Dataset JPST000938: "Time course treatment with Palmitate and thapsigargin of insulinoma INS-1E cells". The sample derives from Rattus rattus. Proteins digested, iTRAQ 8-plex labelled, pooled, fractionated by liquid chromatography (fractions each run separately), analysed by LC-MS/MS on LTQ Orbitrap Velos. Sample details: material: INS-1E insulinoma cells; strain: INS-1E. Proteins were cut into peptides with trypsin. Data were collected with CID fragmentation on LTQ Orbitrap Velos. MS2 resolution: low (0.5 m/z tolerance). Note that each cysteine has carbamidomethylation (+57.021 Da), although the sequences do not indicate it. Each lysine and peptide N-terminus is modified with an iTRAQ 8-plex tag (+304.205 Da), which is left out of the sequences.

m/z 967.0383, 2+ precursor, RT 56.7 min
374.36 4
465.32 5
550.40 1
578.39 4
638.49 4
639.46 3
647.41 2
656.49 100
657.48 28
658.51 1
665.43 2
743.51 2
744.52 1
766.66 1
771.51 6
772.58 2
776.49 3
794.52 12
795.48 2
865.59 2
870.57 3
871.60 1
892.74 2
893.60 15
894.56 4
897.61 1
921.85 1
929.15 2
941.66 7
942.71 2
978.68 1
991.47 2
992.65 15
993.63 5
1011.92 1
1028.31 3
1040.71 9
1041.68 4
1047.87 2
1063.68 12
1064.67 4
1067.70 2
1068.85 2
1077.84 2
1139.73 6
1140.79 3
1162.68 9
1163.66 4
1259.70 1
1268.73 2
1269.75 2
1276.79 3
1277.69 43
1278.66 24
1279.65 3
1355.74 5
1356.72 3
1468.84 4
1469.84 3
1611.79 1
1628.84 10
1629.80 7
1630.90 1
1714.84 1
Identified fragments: 465.32 (b(1)) | 550.40 (a(2)) | 578.39 (b(2)) | 638.49 (y(6)-H2O) | 647.41 (b(3)-H2O) | 656.49 (y(6)) | 657.48 (y(6) isotope) | 665.43 (b(3)) | 771.51 (y(7)) | 772.58 (y(7) isotope) | 776.49 (b(4)-H2O) | 794.52 (b(4)) | 795.48 (b(4) isotope) | 865.59 (a(5)) | 870.57 (y(8)) | 871.60 (y(8) isotope) | 893.60 (b(5)) | 894.56 (b(5) isotope) | 941.66 (y(9)) | 942.71 (y(9) isotope) | 992.65 (b(6)) | 993.63 (b(6) isotope) | 1040.71 (y(10)) | 1041.68 (y(10) isotope) | 1063.68 (b(7)) | 1064.67 (b(7) isotope) | 1139.73 (y(11)) | 1140.79 (y(11) isotope) | 1162.68 (b(8)) | 1163.66 (b(8) isotope) | 1259.70 (b(9)-H2O) | 1268.73 (y(12)) | 1269.75 (y(12) isotope) | 1277.69 (b(9)) | 1278.66 (b(9) isotope) | 1355.74 (y(13)) | 1468.84 (y(14)) | 1469.84 (y(14) isotope)
Peptide call: CLSEVVAVDPSILAR, almost certain, 99%
Modified residues: only the fixed ones
Calculated monoisotopic mass: 1932.0657 Da
Precursor mass error: -1.9 ppm
Explained intensity: 85%
Neutral mass: 1932.062 Da
Residues whose order the peaks leave open: P10-R15